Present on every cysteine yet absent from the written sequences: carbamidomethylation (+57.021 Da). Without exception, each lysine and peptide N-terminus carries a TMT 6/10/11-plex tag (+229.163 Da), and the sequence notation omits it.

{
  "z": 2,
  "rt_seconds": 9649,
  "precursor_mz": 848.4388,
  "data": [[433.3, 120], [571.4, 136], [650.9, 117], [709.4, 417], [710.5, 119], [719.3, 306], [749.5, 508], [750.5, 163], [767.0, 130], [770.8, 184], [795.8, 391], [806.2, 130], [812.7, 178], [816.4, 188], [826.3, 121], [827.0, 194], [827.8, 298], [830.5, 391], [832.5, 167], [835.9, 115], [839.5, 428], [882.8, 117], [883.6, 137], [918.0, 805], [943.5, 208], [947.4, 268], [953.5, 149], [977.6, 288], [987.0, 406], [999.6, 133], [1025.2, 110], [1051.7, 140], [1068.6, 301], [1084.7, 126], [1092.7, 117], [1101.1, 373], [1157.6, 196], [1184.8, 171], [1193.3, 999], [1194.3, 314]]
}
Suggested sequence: TGSEDLDNIFVTR (65%)
Neutral mass: 1694.863 Da
Ion assignments: 719.3 b5; 749.5 y6; 750.5 y6 isotope; 832.5 b6; 839.5 precursor-H2O 2+; 947.4 b7; 977.6 y8; 1092.7 y9; 1157.6 b9-NH3

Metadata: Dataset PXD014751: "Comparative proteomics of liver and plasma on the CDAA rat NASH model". Organism of origin: Rattus norvegicus. Sample details: strain: Han Wistar (RjHan:WI); time: 12 weeks on diet; diet: CDAA and CSAA animals mixed in one TMT plex. Enzymatic digestion was performed using trypsin. Measured on Orbitrap Fusion Lumos (CID). Fragments were measured at unit resolution, so match them within 0.5 m/z.